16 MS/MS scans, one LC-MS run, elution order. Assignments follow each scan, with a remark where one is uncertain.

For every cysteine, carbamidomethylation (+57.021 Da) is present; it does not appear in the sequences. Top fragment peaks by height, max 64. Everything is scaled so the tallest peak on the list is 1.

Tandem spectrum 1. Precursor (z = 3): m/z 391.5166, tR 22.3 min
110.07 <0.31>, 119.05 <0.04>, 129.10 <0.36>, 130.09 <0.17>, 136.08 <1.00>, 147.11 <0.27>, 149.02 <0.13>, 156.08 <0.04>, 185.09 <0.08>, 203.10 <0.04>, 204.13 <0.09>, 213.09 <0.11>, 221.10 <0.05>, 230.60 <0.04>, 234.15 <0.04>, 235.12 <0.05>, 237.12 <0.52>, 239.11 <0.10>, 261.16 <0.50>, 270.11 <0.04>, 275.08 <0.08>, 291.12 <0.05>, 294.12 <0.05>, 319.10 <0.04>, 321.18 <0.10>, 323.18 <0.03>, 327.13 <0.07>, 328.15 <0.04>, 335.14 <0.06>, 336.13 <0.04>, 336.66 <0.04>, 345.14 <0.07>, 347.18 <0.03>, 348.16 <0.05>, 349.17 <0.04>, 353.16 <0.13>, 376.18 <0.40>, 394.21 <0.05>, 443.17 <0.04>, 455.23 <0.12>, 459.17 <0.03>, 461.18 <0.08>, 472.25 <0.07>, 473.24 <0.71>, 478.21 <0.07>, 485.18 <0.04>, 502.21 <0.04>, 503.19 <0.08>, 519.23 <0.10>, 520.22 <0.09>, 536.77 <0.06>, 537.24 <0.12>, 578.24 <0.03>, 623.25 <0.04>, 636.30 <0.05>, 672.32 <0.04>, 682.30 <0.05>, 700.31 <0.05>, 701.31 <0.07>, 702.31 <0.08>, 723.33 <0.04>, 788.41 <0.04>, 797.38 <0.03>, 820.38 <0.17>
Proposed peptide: NTHPSYPDGGK
P(correct): 0.99
Formula: C50H73N15O18 | Precursor neutral mass: 1171.528 Da | Residues the ladder does not order: N1-H3
Assignments: 136.08 immonium Y; 473.24 y(5); 237.12 y(5)^2; 261.16 y(3); 376.18 y(4); 129.10 y(1)-H2O; 110.07 immonium H; 147.11 y(1); 820.38 y(8); 130.09 y(1)-NH3; 353.16 b(3); 455.23 y(5)-H2O; 537.24 b(5); 213.09 int PD; 239.11 int TH; 519.23 b(5)-H2O; 204.13 y(2); 520.22 b(5)-NH3; 185.09 int PS; 327.13 int PDGG; 335.14 b(3)-H2O; 700.31 b(6); 235.12 int HP; 636.30 y(6); 221.10 int TH-H2O; 723.33 y(7); 270.11 int PDG; 336.13 b(3)-NH3

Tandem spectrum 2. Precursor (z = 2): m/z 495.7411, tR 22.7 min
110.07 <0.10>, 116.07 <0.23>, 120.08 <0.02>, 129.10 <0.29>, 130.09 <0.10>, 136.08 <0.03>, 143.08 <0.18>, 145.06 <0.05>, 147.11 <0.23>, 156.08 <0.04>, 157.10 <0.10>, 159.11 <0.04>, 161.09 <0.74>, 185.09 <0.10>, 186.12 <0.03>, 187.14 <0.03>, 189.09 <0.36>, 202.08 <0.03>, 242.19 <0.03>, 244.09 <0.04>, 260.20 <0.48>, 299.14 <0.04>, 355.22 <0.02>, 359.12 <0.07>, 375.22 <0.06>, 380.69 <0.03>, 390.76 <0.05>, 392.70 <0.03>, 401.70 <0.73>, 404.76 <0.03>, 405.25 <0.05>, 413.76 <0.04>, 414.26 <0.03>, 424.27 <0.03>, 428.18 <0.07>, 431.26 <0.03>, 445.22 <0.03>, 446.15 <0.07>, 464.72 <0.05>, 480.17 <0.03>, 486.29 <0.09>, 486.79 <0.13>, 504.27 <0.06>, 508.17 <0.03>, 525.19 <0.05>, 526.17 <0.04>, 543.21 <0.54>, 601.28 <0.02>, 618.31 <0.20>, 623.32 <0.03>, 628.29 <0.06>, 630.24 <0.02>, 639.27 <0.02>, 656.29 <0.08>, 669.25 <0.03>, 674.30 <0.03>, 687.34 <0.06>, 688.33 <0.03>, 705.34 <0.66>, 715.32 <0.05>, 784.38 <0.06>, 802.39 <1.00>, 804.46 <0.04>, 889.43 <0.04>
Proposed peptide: TSPSNEDLK
P(correct): 0.99
Formula: C40H67N11O18 | Precursor neutral mass: 989.468 Da | Residues the ladder does not order: none
Assignments: 802.39 y(7); 161.09 a(2); 401.70 y(7)^2; 705.34 y(6); 543.21 int PSNED; 260.20 y(2); 189.09 b(2); 129.10 y(1)-H2O; 147.11 y(1); 618.31 y(5); 157.10 int SP-CO; 185.09 int SP; 130.09 y(1)-NH3; 656.29 int PSNEDL; 446.15 int SNED; 428.18 int PSNE; 359.12 int NED; 375.22 y(3); 784.38 y(7)-H2O; 504.27 y(4); 687.34 y(6)-H2O; 244.09 int NE; 889.43 y(8); 299.14 int PSN; 242.19 y(2)-H2O; 445.22 y(8)^2; 202.08 int SN; 392.70 y(7)-H2O^2; 601.28 y(5)-NH3

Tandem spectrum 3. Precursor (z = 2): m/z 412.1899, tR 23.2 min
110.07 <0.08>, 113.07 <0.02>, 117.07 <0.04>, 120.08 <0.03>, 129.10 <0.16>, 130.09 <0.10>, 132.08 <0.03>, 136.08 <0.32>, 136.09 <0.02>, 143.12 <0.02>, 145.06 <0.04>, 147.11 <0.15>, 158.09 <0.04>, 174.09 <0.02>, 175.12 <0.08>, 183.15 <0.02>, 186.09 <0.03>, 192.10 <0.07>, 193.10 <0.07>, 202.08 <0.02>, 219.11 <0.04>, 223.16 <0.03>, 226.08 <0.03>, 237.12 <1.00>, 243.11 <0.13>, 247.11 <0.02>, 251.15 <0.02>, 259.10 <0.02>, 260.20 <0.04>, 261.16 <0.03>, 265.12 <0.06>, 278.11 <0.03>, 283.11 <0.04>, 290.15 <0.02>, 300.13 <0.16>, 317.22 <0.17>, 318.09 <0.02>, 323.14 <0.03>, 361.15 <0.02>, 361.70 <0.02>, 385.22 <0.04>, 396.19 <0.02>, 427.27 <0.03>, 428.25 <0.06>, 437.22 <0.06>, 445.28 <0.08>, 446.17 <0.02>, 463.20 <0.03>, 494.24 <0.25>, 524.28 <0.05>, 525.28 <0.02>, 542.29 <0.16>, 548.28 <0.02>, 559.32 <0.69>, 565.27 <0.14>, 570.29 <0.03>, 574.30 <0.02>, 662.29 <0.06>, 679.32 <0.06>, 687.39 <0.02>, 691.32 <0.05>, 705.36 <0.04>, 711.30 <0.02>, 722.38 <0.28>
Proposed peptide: GSNAGFDR
P(correct): 0.95
Formula: C33H50N12O13 | Precursor neutral mass: 822.365 Da | Residues the ladder does not order: G1-S2
Assignments: 494.24 y(4); 565.27 y(5); 175.12 y(1); 679.32 y(6); 662.29 y(6)-NH3; 437.22 y(3); 117.07 a(2); 158.09 y(1)-NH3; 145.06 b(2); 120.08 immonium F; 259.10 b(3); 290.15 y(2)

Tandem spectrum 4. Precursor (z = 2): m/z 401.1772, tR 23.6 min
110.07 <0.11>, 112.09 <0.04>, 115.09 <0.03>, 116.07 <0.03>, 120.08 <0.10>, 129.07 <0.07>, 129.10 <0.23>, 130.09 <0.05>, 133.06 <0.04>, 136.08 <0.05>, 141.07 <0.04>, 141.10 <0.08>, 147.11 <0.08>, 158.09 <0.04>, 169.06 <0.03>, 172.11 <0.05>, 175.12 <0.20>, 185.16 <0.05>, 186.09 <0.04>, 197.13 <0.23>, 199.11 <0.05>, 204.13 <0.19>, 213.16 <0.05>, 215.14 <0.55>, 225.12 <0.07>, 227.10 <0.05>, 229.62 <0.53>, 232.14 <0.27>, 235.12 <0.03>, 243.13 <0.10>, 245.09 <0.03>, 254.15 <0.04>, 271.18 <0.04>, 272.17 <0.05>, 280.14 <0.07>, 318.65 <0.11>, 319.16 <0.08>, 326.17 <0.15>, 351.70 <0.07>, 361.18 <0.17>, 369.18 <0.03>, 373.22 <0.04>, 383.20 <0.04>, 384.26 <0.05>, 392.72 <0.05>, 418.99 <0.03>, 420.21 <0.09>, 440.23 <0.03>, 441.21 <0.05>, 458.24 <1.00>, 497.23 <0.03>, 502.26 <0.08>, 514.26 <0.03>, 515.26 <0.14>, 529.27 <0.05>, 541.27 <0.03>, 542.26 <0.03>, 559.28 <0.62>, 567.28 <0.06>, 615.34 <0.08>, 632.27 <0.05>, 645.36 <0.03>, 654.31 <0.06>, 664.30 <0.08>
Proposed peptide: M(ox)SFTDGK
P(correct): 0.90
Formula: C33H52N8O13S | Precursor neutral mass: 800.340 Da | Residues the ladder does not order: none
Assignments: 129.10 y(1)-H2O; 204.13 y(2); 318.65 y(6)-H2O^2; 120.08 immonium F; 420.21 y(4); 319.16 y(3); 147.11 y(1); 567.28 y(5); 654.31 y(6); 130.09 y(1)-NH3; 369.18 parent-CH4SO^2

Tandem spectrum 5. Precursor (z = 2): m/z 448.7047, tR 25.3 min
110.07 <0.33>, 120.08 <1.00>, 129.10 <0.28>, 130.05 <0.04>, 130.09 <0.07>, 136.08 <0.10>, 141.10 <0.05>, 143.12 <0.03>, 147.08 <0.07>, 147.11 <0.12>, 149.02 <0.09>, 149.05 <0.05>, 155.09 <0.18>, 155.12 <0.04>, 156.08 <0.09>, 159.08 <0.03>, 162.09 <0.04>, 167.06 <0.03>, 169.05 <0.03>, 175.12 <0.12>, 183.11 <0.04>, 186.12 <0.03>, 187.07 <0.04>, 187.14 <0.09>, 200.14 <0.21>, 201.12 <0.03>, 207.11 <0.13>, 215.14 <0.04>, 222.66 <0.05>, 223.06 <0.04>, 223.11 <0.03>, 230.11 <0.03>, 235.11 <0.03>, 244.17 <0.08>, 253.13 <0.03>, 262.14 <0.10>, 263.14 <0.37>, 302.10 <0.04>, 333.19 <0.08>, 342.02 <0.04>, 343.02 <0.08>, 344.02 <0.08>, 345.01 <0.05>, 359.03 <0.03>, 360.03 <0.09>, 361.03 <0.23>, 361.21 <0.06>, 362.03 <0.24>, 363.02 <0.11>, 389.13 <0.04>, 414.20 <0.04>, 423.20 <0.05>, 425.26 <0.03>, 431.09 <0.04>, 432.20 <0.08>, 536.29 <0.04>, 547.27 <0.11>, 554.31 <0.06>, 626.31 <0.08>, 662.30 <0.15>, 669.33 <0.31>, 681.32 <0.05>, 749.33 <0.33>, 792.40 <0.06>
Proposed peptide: no confident match
Precursor neutral mass: 895.395 Da

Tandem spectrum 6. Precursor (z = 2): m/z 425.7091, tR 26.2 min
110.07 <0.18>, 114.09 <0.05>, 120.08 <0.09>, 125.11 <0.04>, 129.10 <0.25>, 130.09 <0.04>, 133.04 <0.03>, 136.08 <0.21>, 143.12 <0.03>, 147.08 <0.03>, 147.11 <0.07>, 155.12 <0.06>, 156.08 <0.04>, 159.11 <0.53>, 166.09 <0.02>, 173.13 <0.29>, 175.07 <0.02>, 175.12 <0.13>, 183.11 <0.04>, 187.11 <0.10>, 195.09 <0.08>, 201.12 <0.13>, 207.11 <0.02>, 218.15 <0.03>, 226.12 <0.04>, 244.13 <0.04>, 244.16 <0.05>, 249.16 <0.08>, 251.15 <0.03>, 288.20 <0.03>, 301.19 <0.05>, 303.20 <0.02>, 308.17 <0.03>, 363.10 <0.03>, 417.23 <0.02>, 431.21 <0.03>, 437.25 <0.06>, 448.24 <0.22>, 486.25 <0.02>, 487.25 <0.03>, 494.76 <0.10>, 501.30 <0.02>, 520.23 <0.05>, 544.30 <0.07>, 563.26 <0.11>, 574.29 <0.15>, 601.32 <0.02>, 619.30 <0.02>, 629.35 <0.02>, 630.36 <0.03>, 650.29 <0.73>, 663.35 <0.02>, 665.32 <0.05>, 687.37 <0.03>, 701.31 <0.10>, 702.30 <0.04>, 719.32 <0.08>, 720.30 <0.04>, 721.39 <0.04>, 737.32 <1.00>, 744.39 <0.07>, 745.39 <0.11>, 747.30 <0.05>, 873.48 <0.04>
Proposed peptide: LSSDCIR
P(correct): 0.95
Formula: C33H59N11O13S | Precursor neutral mass: 849.404 Da | Residues the ladder does not order: none
Assignments: 737.32 y(6); 650.29 y(5); 173.13 a(2); 448.24 y(3); 201.12 b(2); 175.12 y(1); 563.26 y(4); 719.32 y(6)-H2O; 183.11 b(2)-H2O; 720.30 y(6)-NH3; 363.10 int SDC; 133.04 immonium C(cam); 288.20 y(2); 147.08 int SS-CO; 431.21 y(3)-NH3; 175.07 int SS

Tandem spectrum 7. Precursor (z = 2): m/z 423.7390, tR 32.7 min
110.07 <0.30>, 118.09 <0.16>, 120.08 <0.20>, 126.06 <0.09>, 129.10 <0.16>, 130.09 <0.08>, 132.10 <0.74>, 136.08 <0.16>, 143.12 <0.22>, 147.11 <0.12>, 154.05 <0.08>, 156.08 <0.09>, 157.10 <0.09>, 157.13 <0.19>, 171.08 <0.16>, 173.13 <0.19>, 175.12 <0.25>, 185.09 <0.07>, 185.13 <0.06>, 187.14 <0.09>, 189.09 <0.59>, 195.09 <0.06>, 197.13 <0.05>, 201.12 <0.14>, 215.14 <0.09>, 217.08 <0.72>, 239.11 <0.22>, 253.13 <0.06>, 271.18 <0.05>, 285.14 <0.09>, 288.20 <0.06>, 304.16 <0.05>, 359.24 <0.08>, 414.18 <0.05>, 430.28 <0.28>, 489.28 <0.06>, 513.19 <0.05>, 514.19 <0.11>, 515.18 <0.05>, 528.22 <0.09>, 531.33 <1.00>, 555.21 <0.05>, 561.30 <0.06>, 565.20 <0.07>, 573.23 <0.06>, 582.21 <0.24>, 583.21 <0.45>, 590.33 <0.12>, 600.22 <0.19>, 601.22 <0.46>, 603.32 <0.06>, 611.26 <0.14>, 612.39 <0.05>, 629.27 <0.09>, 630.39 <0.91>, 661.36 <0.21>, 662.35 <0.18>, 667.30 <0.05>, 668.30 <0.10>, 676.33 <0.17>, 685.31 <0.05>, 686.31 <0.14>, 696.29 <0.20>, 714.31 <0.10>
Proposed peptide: SEVKDLR
P(correct): 0.35
Precursor neutral mass: 845.463 Da
Assignments: 531.33 y(4); 630.39 y(5); 217.08 b(2); 189.09 a(2); 175.12 y(1); 288.20 y(2); 612.39 y(5)-H2O; 271.18 y(2)-NH3

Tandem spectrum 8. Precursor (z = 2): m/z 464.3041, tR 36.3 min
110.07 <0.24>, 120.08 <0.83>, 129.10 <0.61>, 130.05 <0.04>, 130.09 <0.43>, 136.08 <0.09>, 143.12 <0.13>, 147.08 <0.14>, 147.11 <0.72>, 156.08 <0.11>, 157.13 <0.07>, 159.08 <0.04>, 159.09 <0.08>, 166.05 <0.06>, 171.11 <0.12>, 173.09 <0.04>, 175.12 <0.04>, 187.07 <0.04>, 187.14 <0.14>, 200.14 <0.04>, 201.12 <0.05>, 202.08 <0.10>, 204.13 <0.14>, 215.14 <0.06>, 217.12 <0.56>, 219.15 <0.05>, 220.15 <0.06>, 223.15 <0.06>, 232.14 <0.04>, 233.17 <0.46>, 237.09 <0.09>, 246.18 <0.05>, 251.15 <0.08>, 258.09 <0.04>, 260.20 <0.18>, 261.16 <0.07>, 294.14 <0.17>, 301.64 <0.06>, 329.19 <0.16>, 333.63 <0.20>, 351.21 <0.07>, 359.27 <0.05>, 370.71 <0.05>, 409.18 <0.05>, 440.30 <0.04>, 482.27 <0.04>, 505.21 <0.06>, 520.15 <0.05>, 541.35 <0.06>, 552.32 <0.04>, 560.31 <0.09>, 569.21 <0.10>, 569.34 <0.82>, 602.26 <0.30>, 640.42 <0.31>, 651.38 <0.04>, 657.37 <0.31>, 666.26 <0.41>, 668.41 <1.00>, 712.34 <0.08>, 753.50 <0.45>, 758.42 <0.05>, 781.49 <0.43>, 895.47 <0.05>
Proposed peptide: RLIGEVIK
P(correct): 0.65
Precursor neutral mass: 926.594 Da
Assignments: 668.41 b(6); 569.34 b(5); 147.11 y(1); 129.10 y(1)-H2O; 753.50 a(7); 130.09 y(1)-NH3; 781.49 b(7); 640.42 a(6); 260.20 y(2); 359.27 y(3); 552.32 b(5)-NH3; 651.38 b(6)-NH3; 440.30 b(4)

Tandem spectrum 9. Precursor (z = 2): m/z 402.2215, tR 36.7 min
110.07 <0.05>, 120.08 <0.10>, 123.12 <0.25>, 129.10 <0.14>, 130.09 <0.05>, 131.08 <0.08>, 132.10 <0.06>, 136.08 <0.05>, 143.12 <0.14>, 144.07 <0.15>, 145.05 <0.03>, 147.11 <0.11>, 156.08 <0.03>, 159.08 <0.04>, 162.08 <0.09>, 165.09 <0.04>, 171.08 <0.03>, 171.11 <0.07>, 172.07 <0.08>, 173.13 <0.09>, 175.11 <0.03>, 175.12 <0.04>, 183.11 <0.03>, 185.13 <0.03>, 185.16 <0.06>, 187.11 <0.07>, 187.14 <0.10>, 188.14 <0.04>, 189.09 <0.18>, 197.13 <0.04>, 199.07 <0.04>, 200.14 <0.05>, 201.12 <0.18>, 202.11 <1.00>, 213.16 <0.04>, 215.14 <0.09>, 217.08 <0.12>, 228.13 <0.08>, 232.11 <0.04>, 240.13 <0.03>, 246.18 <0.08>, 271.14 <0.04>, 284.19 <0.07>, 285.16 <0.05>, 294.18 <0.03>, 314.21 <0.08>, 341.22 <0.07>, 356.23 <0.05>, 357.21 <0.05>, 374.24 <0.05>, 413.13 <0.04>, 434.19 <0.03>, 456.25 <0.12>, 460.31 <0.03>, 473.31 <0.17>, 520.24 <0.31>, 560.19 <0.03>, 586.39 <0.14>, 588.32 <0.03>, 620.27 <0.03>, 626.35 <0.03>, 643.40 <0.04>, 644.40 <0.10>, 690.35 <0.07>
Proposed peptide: LGIPM(ox)EK
P(correct): 0.65
Precursor neutral mass: 802.428 Da
Assignments: 520.24 y(4); 143.12 a(2); 129.10 y(1)-H2O; 456.25 y(4)-CH4SO; 147.11 y(1); 171.11 b(2); 690.35 y(6); 130.09 y(1)-NH3; 626.35 y(6)-CH4SO

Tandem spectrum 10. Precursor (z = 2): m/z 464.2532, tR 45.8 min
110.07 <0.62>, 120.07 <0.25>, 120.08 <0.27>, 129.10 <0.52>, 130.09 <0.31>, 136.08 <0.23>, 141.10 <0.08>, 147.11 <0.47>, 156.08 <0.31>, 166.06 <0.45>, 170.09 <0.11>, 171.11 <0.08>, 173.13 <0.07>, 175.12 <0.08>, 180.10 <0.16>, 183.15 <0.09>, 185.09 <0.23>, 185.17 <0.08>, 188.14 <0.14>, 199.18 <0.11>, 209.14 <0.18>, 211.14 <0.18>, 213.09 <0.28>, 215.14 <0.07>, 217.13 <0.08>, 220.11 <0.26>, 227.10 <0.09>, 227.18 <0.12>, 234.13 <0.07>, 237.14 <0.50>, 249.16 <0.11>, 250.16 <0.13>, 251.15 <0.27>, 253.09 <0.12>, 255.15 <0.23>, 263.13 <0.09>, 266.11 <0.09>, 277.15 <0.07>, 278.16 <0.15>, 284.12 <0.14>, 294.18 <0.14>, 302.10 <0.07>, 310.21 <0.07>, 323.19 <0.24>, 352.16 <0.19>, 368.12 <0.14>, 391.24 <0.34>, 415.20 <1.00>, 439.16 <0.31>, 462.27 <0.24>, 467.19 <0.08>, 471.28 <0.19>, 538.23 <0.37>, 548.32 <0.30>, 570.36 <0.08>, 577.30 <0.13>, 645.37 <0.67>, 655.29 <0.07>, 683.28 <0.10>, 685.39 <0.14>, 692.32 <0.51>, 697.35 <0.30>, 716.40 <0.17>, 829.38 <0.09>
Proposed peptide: unknown
Precursor neutral mass: 926.492 Da

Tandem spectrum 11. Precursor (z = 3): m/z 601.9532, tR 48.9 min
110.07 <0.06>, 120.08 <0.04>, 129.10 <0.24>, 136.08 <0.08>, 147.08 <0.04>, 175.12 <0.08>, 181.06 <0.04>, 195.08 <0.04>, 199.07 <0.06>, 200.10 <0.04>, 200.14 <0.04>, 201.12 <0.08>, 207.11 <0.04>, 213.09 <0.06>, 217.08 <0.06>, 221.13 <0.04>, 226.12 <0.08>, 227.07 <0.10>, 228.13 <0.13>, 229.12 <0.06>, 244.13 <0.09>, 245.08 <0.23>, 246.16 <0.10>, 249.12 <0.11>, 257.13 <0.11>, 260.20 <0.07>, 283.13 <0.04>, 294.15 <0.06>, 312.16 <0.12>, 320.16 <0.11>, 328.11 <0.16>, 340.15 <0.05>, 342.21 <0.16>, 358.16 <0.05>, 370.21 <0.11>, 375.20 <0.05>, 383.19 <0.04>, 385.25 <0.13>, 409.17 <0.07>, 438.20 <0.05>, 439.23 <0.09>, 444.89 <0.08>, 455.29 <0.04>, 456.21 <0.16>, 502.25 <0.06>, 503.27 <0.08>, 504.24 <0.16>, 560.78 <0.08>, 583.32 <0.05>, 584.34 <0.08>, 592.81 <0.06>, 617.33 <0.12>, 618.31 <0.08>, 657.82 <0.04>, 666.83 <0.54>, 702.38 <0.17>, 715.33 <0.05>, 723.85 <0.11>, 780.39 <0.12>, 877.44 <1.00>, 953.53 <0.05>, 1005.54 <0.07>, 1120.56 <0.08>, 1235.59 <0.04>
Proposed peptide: EDINPDDKPYIEEAR
P(correct): 0.99
Formula: C77H118N20O30 | Precursor neutral mass: 1802.838 Da | Residues the ladder does not order: E1-D2
Assignments: 877.44 y(7); 666.83 y(11)^2; 245.08 b(2); 328.11 int PDD; 504.24 y(4); 456.21 int PDDK; 228.13 int IN; 617.33 y(5); 780.39 y(6); 723.85 y(12)^2; 246.16 y(2); 227.07 b(2)-H2O; 244.13 int DK; 439.23 y(7)^2; 201.12 int DI-CO; 1120.56 y(9); 618.31 y(10)^2; 560.78 y(9)^2; 175.12 y(1); 503.27 y(8)^2; 136.08 immonium Y; 1005.54 y(8); 229.12 int DI; 217.08 a(2); 213.09 int PD; 375.20 y(3); 340.15 b(3)-H2O; 358.16 b(3); 715.33 b(12)^2; 657.82 y(11)-H2O^2; 200.14 int IN-CO; 1235.59 y(10)

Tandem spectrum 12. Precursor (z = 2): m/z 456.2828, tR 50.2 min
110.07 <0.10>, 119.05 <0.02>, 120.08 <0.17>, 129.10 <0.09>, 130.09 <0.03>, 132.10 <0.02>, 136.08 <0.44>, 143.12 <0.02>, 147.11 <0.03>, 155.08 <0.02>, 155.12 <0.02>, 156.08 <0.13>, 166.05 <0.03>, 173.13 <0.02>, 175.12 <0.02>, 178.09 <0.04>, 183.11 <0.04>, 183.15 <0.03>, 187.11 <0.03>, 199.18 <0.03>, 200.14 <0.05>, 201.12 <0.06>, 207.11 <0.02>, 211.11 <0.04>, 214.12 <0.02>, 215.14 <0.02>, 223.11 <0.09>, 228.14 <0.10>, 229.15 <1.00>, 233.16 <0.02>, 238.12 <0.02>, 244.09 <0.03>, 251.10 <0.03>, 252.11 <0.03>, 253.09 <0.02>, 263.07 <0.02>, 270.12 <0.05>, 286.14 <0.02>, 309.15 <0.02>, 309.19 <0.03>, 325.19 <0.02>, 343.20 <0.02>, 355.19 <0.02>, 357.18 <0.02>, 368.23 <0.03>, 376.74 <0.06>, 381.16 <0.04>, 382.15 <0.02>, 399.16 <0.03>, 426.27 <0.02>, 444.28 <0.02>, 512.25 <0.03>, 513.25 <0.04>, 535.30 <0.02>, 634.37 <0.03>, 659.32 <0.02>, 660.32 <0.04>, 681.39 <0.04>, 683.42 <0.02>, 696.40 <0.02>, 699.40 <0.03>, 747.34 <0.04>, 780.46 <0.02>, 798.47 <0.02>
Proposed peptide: no reliable match
Precursor neutral mass: 910.551 Da

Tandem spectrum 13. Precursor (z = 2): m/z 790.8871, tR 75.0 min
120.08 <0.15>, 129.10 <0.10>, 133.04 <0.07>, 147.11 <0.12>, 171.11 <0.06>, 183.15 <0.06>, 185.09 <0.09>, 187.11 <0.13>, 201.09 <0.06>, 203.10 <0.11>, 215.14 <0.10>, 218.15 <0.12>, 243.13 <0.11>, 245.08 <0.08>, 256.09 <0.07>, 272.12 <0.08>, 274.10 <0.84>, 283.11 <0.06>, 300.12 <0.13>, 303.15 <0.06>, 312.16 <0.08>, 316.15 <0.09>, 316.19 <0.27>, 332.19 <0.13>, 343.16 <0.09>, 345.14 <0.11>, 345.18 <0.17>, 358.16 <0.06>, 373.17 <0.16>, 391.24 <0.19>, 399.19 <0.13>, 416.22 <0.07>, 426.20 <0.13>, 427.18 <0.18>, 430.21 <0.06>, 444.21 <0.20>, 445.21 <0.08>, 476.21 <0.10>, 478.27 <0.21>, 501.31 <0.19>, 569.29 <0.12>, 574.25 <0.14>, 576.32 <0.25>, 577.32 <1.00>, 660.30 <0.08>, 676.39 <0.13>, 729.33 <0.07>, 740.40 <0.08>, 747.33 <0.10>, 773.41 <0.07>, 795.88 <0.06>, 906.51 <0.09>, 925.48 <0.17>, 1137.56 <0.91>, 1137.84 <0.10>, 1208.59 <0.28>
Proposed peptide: TGDVAPDGQYVSPFK
P(correct): 0.95
Formula: C71H105N17O24 | Precursor neutral mass: 1579.760 Da | Residues the ladder does not order: T1-D3, P6-D7, G8-Q9, Y10-V11, P13-F14
Assignments: 1137.56 y(10); 274.10 b(3); 1208.59 y(11); 478.27 y(4); 444.21 b(5); 391.24 y(3); 345.18 a(4); 925.48 y(8); 373.17 b(4); 120.08 immonium F; 426.20 b(5)-H2O; 187.11 int VS; 569.29 y(10)^2; 147.11 y(1); 129.10 y(1)-H2O; 185.09 int SP; 660.30 int PDGQYV; 740.40 y(6); 272.12 int GDV; 416.22 a(5); 256.09 b(3)-H2O; 171.11 int VA

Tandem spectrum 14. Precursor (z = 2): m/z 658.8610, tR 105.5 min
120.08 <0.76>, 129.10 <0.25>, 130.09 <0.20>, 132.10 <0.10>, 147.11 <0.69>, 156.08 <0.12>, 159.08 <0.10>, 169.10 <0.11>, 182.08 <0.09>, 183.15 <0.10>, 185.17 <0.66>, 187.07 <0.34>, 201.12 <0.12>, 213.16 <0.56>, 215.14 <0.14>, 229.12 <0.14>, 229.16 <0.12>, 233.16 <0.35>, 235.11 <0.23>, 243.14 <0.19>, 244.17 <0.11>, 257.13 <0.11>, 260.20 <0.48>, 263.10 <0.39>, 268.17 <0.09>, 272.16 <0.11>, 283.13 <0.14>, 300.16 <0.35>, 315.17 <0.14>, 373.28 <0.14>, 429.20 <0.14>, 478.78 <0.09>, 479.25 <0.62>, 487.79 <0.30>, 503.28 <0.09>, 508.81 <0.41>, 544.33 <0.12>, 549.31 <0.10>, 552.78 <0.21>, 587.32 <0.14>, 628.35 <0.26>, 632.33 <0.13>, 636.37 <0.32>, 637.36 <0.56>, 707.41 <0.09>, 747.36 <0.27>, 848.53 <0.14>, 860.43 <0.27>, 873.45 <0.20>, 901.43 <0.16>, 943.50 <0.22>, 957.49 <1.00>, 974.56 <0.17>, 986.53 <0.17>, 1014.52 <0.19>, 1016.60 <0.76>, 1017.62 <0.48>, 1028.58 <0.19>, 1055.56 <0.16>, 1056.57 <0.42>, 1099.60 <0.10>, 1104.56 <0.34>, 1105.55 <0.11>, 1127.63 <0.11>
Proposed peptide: IVFPLDENLEK
P(correct): 0.95
Formula: C61H97N13O19 | Precursor neutral mass: 1315.707 Da | Residues the ladder does not order: I1-V2, N8-E10
Assignments: 957.49 y(8); 120.08 immonium F; 147.11 y(1); 185.17 a(2); 479.25 y(8)^2; 213.16 b(2); 1104.56 y(9); 747.36 y(6); 860.43 y(7); 129.10 y(1)-H2O; 552.78 y(9)^2; 130.09 y(1)-NH3; 632.33 y(5); 503.28 y(4)

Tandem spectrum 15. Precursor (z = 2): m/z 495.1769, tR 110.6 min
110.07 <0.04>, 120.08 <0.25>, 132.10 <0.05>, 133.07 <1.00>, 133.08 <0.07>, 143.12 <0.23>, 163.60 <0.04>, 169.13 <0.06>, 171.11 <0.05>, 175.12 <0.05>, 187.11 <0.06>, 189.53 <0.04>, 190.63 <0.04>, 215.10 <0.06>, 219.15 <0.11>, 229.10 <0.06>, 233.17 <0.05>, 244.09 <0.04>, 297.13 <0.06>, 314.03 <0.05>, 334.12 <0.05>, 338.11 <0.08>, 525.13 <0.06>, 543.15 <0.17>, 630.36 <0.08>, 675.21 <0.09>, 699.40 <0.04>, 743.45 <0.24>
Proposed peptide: none found
Precursor neutral mass: 988.339 Da

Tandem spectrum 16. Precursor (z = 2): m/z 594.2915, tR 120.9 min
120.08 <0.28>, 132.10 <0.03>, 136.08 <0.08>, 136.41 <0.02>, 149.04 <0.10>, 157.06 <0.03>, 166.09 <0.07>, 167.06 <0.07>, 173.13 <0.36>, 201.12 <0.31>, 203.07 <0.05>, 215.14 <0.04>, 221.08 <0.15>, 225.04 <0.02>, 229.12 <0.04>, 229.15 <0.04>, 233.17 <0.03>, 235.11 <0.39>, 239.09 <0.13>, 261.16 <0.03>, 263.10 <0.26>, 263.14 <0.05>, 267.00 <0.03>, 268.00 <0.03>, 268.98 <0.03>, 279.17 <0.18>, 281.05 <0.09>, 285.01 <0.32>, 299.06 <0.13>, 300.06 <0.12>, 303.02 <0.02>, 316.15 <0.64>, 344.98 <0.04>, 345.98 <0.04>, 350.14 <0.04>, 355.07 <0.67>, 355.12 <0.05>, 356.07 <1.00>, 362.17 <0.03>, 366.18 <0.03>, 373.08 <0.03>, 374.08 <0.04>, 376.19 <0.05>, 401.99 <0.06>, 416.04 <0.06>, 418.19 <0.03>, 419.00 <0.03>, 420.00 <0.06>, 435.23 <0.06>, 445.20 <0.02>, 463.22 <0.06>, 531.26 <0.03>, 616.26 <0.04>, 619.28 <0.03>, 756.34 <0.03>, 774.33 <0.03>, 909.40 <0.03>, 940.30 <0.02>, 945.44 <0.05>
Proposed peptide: no reliable match
Precursor neutral mass: 1186.568 Da

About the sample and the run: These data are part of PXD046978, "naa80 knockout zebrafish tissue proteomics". Material from Danio rerio was analysed. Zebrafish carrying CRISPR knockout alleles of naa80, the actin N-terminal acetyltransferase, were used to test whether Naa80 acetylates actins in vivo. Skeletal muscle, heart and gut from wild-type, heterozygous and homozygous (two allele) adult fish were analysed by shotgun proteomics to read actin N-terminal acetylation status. Conditions of this sample: material: gut; genotype: wild type. Proteins were digested with trypsin. Which instrument and fragmentation? Orbitrap Exploris 480 and HCD.